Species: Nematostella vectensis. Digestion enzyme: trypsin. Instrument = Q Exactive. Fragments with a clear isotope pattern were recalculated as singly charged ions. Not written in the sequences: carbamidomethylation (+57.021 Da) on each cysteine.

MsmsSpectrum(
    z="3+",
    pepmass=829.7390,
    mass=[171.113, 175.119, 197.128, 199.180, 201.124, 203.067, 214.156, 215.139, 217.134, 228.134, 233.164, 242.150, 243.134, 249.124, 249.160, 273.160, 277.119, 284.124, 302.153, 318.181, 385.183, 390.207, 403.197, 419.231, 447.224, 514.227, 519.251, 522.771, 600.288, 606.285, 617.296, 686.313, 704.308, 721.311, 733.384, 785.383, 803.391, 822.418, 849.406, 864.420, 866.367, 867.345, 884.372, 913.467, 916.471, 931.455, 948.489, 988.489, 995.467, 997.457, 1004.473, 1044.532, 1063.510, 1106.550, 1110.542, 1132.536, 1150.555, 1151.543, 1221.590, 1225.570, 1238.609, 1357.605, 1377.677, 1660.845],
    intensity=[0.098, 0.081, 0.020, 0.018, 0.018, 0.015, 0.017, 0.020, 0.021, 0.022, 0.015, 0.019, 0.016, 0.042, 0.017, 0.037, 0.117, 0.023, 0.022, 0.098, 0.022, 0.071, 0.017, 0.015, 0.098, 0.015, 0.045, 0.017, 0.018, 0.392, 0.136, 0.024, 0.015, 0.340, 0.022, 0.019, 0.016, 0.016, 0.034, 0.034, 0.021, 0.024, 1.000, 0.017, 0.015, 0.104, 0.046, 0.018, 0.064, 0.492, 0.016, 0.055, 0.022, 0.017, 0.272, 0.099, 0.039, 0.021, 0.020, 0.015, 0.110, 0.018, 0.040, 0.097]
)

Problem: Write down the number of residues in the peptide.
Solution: A total of 22 residues.

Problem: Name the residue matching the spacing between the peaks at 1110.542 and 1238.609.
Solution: The distance between the peaks is 128.067, which fits the residue mass of glutamine (Q), 128.059.

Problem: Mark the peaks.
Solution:
mz,ion
171.113,b2
175.119,y1
201.124,int TV
203.067,int DS
214.156,int QL-28
228.134,int VQ
242.150,int QL
249.124,int FE-28
277.119,int FE
318.181,b3
390.207,y3
403.197,int PFGT
419.231,a4
447.224,b4
519.251,y4
606.285,y5
617.296,int PFGTVD
721.311,y6
849.406,b8
866.367,y7-18
867.345,y7-17
884.372,y7
948.489,b9
997.457,y8
1063.510,b10
1110.542,y9
1132.536,b11-18
1238.609,y10
1377.677,b13

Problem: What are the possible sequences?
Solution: AVFEPFGTVDSVQLIYDSETNR
Posterior probability: 0.99

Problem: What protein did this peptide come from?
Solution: RRM domain-containing protein (NEMVEDRAFT_v1g216000, A7SQW0), residues 233 to 254.

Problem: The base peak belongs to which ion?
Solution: The signal at m/z 884.372 corresponds to y7, namely the last 7 residues (YDSETNR), charge 1+.

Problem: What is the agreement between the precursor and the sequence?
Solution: theoretical_mz=829.7395; error=-0.5 ppm.

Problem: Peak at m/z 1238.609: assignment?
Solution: Assignment for m/z 1238.609: y10, i.e. the last 10 residues (QLIYDSETNR), charge 1+.